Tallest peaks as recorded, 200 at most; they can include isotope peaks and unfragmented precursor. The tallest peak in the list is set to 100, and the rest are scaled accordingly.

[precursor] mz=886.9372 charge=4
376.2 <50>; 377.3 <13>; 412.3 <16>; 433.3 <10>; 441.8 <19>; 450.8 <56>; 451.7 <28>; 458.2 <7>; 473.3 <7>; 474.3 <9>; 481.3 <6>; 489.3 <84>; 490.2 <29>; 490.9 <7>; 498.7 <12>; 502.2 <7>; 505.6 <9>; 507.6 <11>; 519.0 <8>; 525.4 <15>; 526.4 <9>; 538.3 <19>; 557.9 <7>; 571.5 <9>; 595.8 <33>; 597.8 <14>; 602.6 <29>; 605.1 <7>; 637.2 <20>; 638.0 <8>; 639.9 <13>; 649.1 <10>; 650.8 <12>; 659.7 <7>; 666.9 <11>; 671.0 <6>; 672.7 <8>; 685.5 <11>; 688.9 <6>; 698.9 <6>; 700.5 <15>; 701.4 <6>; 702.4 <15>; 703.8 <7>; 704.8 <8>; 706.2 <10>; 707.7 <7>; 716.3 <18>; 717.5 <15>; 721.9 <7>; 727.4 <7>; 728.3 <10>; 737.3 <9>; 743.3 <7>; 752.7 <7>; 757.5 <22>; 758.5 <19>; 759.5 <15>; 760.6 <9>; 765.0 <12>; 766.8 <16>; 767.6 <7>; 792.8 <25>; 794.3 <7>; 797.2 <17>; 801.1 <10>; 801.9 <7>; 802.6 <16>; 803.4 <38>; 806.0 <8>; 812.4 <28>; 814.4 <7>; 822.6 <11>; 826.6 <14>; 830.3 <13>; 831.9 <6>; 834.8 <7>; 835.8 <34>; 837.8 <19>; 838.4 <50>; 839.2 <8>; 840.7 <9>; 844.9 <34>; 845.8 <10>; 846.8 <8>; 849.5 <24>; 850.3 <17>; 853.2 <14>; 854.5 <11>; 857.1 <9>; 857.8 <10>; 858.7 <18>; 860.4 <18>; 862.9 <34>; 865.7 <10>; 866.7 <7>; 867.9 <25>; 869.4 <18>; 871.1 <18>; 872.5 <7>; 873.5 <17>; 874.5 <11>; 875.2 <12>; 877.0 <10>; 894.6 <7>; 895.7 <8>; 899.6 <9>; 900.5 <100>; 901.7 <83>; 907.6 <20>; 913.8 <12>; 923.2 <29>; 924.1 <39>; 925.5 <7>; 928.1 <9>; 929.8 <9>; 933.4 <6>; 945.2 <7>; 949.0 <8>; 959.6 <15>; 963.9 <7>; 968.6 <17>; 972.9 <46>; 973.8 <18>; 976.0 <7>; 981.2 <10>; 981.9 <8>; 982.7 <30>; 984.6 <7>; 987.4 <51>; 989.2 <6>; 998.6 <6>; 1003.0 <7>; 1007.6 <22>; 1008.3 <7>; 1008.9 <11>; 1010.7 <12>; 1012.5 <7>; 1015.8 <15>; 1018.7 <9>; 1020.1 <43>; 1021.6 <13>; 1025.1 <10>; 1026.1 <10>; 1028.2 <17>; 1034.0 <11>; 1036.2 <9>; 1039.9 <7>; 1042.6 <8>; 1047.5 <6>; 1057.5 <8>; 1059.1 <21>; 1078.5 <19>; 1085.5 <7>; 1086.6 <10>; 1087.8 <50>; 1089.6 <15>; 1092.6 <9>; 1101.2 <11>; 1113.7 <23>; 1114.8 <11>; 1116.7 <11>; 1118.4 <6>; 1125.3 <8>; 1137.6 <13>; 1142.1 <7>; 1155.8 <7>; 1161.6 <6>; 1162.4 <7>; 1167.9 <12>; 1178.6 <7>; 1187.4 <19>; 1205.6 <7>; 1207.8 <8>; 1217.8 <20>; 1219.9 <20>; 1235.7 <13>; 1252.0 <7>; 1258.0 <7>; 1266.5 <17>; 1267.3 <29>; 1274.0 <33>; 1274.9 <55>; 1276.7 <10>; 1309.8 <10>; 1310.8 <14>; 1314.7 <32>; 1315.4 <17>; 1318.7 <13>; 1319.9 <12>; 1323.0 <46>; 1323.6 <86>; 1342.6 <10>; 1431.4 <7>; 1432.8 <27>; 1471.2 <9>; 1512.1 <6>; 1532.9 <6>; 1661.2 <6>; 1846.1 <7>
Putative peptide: (+229.16)-ETENEEQTQLTQNAVS(+79.97)C(+57.02)PYLPSNLLK(+229.16) (70%); else (+229.16)-ETENEEQTQLTQNAVSC(+57.02)PY(+79.97)LPSNLLK(+229.16) (20%)
Localization is not certain.
Organism: Mus musculus; Neutral mass: 3543.720 Da
What each peak is under the best match:
y(1): 376.2
y(1) isotope: 377.3
y(6)(2+): 450.8
y(2): 489.3
y(2) isotope: 490.2
b(8)(2+): 595.8
y(5): 803.4
b(5)-18: 814.4
precursor-98(4+): 862.9
y(6): 900.5
a(6): 933.4
b(15)-18(2+): 963.9
b(15)(2+): 972.9
b(16)-18(2+): 1047.5
y(16)(2+): 1057.5
b(17)-98(2+): 1087.8
b(19)-98(2+): 1217.8
b(19)(2+): 1266.5
b(20)-98(2+): 1274.0
b(20)(2+): 1323.0

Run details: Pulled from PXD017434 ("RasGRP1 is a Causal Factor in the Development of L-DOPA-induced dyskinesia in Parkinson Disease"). Source species: Mus musculus. Recorded for this sample: material: striatum; treatment: L-DOPA; extract: phosphopeptide enrichment (Fe-NTA). Proteins were digested with trypsin. Setup: Orbitrap Fusion, CID. Fragment tolerance: 0.5 m/z.